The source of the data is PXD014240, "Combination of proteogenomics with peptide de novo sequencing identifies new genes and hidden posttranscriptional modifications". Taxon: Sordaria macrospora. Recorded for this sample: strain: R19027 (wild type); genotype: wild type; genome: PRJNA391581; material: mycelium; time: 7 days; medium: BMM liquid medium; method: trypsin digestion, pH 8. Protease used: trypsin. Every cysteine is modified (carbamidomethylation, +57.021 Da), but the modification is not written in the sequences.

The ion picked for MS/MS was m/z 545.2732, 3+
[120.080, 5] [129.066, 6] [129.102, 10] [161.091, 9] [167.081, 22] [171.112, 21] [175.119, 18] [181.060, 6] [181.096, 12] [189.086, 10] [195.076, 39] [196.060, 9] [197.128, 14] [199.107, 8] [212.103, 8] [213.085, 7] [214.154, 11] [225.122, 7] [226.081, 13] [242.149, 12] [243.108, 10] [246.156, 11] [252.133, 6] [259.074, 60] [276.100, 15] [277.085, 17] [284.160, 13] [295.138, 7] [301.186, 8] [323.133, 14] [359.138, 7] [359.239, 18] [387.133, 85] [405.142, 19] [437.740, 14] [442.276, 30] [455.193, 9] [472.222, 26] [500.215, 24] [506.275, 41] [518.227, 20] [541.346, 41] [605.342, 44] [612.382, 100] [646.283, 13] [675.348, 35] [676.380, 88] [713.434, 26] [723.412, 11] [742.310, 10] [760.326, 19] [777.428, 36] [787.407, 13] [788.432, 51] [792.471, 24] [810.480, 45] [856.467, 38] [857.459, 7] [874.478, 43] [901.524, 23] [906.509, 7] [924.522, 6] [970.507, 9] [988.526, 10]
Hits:
1. EM(+15.99)QIQNPTAVM(+15.99)IAR: firm, 99%
Formula: C67H116N20O23S2
Mass error: +0.9 ppm
Protein's organism: Sordaria macrospora
Residues the ladder does not order: E1-M2
Fragment assignments:
AV internal: 171.112
y1: 175.119
PT-H2O internal: 181.096
PT internal: 199.107
NP internal: 212.103
b2-CH4SO: 213.085
QI-CO internal: 214.154
QI internal: 242.149
QN internal: 243.108
y2: 246.156
b2-H2O: 259.074
M(+15.99)Q internal: 276.100
b2: 277.085
y3: 359.239
b3-H2O: 387.133
b3: 405.142
y8 2+: 437.740
y4-CH4SO: 442.276
b4-H2O: 500.215
y4: 506.275
b4: 518.227
y5-CH4SO: 541.346
y5: 605.342
y6-CH4SO: 612.382
b5: 646.283
y6: 676.380
y7-CH4SO: 713.434
b6-H2O: 742.310
b6: 760.326
y7: 777.428
y8-CH4SO: 810.480
y8-H2O: 856.467
y8-NH3: 857.459
y8: 874.478
y9-CH4SO: 924.522
y9-H2O: 970.507
y9: 988.526